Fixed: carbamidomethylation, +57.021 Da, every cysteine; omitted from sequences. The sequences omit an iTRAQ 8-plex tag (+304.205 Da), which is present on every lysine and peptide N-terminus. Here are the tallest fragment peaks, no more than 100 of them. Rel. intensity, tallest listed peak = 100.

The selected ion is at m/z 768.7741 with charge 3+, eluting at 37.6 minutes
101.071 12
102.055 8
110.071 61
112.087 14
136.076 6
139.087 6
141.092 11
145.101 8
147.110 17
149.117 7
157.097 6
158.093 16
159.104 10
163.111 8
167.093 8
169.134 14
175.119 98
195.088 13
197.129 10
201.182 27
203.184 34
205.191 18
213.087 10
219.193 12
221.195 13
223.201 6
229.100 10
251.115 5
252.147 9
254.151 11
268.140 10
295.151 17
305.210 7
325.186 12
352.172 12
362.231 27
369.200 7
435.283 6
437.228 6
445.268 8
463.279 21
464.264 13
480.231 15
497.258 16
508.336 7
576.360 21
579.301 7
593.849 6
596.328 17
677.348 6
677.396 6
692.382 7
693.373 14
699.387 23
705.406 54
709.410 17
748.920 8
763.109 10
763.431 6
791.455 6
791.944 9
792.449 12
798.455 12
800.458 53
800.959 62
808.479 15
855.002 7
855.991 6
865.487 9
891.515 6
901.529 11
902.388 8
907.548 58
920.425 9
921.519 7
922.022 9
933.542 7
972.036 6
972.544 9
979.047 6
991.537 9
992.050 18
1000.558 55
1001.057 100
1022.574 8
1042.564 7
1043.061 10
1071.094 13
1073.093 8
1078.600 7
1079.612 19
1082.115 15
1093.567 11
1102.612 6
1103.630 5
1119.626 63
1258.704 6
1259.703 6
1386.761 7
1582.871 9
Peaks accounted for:
m/z 175.119: y1
m/z 369.200: y3
m/z 497.258: y5
m/z 596.328: y6
m/z 709.410: y7
m/z 808.479: y8
m/z 907.548: y9
m/z 1022.574: y10
m/z 1119.626: y11
m/z 800.458: y15++
m/z 921.519: y17++
m/z 972.036: y18++
m/z 362.231: b1
m/z 463.279: b2
m/z 576.360: b3
m/z 705.406: b4
m/z 901.529: b6
m/z 699.387: b10++
m/z 748.920: b11++
m/z 798.455: b12++
m/z 855.002: b13++
m/z 158.093: y1-NH3
m/z 295.151: y2-NH3
m/z 352.172: y3-NH3
m/z 480.231: y5-NH3
m/z 579.301: y6-NH3
m/z 692.382: y7-NH3
m/z 791.455: y8-NH3
m/z 1258.704: y12-NH3
m/z 1386.761: y13-NH3
m/z 1582.871: y15-NH3
m/z 791.944: y15-NH3++
m/z 445.268: b2-H2O
m/z 435.283: a2
m/z 157.097: int. VG
m/z 167.093: int. GH-CO
m/z 169.134: int. PV-CO
m/z 195.088: int. GH
m/z 197.129: int. PV
m/z 213.087: int. PD
m/z 325.186: int. PVQ
m/z 101.071: imm. Q
m/z 102.055: imm. E
m/z 110.071: imm. H
m/z 112.087: imm. R-NH3
m/z 305.210: intact tag
m/z 792.449: y15-NH3++ M+1
m/z 800.959: y15++ M+1
m/z 922.022: y17++ M+1
m/z 972.544: y18++ M+1
m/z 1259.703: y12-NH3 M+1
Match: GTLEPVQRPDVVLVGAGHR
Confidence: secure
Competing matches: -
Modified residues: only the fixed ones; Formula: C94[13C]7H170N31[15N]O29; Share of listed intensity explained: 60%; Bonds covered: 14 of 18; Residues the ladder does not order: P5-V6, Q7-R8, G15-A16, G17-H18

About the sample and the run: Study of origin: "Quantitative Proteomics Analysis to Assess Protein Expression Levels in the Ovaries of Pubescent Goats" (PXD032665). Sample: Capra hircus. Sample conditions: strain: Anhui white goat; material: ovary; itraq mix: prepubertal and pubertal ovaries. Proteolysis was carried out with trypsin. Instrument for these spectra: Q Exactive HF.